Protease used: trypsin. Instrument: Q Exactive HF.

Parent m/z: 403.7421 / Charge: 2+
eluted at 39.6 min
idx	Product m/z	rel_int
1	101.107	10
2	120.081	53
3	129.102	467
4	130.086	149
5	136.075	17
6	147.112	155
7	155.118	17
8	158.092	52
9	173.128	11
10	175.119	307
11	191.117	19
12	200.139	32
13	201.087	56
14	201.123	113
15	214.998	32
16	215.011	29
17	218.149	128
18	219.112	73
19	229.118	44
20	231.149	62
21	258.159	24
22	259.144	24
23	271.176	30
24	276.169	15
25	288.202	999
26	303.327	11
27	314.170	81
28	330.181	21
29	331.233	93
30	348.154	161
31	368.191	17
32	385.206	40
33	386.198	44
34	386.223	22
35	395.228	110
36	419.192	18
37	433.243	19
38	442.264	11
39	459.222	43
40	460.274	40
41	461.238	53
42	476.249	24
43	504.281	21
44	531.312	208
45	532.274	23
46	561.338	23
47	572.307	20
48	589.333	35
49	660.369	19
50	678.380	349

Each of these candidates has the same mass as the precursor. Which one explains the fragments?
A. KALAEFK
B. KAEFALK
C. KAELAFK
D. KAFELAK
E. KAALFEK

The answer is D, KAFELAK. How many b and y ions match? 4 for A, 6 for B, 5 for C, 9 for D and 5 for E.

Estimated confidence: very high, 99%
Peak labels:
147.112	y1
218.149	y2
331.233	y3
460.274	y4
678.380	y6
200.139	b2
476.249	b4
589.333	b5
660.369	b6
129.102	y1-H2O
130.086	y1-NH3
201.123	y2-NH3
442.264	y4-H2O
330.181	b3-NH3
459.222	b4-NH3
572.307	b5-NH3
101.107	a1
561.338	a5
395.228	precursor-NH3^2
314.170	internal-ELA
348.154	internal-AFE
461.238	internal-AFEL
120.081	imm F